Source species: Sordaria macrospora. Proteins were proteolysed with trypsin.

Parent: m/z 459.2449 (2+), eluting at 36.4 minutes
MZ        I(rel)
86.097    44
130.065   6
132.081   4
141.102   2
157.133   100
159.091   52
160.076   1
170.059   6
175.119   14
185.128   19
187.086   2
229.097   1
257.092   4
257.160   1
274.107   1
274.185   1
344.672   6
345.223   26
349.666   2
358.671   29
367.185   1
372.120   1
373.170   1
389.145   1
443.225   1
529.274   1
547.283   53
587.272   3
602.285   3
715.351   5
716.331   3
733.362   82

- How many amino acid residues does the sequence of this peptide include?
  The peptide has 8 residues.

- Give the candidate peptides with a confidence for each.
  AIWSDAVR - confident

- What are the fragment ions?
  175.119 -> y1 +R, 274.185 -> y2 +V, 345.223 -> y3 +A, 547.283 -> y5 +SD, 733.362 -> y6 +W, 367.185 -> y6(2+), 185.128 -> b2 +AI, 257.160 -> y2-NH3, 443.225 -> y4-NH3, 529.274 -> y5-H2O, 715.351 -> y6-H2O, 716.331 -> y6-NH3, 358.671 -> y6-NH3(2+), 157.133 -> a2, 373.170 -> internal SDAV, 389.145 -> internal WSD, 86.097 -> immonium L/I, 159.091 -> immonium W

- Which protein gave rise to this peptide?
  Aminoglycoside phosphotransferase domain-containing protein (SMACR_00446, A0A8S8ZSL1), residues 131 to 138.